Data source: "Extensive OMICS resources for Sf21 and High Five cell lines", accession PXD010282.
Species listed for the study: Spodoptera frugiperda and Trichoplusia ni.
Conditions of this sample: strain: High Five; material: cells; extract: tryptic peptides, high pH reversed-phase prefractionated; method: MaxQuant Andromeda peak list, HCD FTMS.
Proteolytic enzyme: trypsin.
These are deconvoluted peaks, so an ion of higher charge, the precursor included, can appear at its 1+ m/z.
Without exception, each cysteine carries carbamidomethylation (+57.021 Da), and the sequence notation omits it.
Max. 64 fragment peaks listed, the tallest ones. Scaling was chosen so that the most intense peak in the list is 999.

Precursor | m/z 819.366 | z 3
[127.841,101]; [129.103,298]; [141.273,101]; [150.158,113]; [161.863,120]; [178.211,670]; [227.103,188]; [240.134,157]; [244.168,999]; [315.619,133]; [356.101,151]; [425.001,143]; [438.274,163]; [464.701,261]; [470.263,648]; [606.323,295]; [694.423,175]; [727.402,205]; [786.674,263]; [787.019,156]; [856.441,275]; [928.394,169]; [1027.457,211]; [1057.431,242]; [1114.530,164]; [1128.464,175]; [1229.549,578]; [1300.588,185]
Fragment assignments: 244.168 is y2 | 470.263 is y4 | 727.402 is y6 | 856.441 is y7 | 1114.530 is y9 | 1229.549 is y10 | 1300.588 is y11 | 1027.457 is b9 | 129.103 is y1-18 | 227.103 is internal PE
Rank 1: VPEKVEDDDEADEEEEKPEPK
Conf.: 0.90
Mods: none | Formula: C102H158N24O46 | Theoretical neutral mass: 2455.0762 Da | Intensity explained: 51% | Backbone bonds with an ion: 8 of 20 | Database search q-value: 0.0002 | Protein: DNA-(apurinic or apyrimidinic site) endonuclease (LOC113508536, A0A7E5X477) | Protein's organism: Trichoplusia ni | Measured neutral mass: 2455.076 Da | Residues the ladder does not order: V1-D9, E16-K17, P18-E19, P20-K21